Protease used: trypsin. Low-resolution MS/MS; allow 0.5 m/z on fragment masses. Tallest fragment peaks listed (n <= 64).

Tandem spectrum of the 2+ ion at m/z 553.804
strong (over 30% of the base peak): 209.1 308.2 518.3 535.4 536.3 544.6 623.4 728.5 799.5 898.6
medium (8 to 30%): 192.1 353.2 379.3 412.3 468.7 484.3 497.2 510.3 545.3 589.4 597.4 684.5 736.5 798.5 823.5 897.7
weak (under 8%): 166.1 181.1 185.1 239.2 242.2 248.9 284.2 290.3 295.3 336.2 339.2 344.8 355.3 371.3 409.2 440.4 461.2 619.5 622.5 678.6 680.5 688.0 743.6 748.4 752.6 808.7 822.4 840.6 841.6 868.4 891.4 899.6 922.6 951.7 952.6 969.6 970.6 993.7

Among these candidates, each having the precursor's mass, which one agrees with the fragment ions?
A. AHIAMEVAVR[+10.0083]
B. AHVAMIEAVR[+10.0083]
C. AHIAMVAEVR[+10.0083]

AHVAMIEAVR[+10.0083], option B. The counts of b and y ions that match are 11 for A, 19 for B and 11 for C.

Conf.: 99%
Peaks accounted for: 799.5 -> y(7) | 898.6 -> y(8) | 544.6 -> prec-H2O++ | 308.2 -> b(3) | 209.1 -> b(2) | 623.4 -> b(6) | 728.5 -> y(6) | 518.3 -> y(9)++ | 823.5 -> b(8) | 597.4 -> y(5) | 510.3 -> b(5) | 412.3 -> b(8)++ | 379.3 -> b(4) | 484.3 -> y(4) | 192.1 -> b(2)-NH3 | 355.3 -> y(3) | 185.1 -> y(1) | 922.6 -> b(9) | 181.1 -> a(2) | 284.2 -> y(2) | 899.6 -> y(8) isotope